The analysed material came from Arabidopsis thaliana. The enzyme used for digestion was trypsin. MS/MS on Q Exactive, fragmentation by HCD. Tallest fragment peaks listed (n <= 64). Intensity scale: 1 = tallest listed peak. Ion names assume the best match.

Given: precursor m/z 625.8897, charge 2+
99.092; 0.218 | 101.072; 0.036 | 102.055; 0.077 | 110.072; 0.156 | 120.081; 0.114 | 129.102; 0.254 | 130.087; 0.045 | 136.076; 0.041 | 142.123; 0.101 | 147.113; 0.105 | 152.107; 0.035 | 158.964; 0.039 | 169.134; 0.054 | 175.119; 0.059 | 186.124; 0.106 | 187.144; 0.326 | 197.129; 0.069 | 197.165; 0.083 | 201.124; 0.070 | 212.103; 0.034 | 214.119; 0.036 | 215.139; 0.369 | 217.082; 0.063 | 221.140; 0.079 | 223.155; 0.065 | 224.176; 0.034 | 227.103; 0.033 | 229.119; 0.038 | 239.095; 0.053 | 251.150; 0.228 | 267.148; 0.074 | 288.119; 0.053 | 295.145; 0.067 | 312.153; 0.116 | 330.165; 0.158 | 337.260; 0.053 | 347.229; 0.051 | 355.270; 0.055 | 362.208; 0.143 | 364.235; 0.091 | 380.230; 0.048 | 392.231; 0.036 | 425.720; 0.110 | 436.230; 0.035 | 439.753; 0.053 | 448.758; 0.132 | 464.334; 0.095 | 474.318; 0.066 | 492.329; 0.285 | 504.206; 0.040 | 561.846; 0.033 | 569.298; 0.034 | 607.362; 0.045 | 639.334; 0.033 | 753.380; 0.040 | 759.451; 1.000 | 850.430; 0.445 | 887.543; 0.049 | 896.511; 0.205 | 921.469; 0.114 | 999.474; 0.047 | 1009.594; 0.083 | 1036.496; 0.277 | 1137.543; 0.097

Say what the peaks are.
175.12 y1 +R, 436.23 y4 +FGG, 759.45 y7 +PIL, 380.23 y7++, 896.51 y8 +H, 448.76 y8++, 1009.59 y9 +L, 561.85 y10++ +L, 355.27 b3 +KLL, 492.33 b4 +H, 224.18 b2-H2O, 337.26 b3-H2O, 474.32 b4-H2O, 464.33 a4, 364.24 LLH internal, 110.07 imm H, 120.08 imm F

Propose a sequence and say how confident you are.
1. KLLHPILFGGR	99%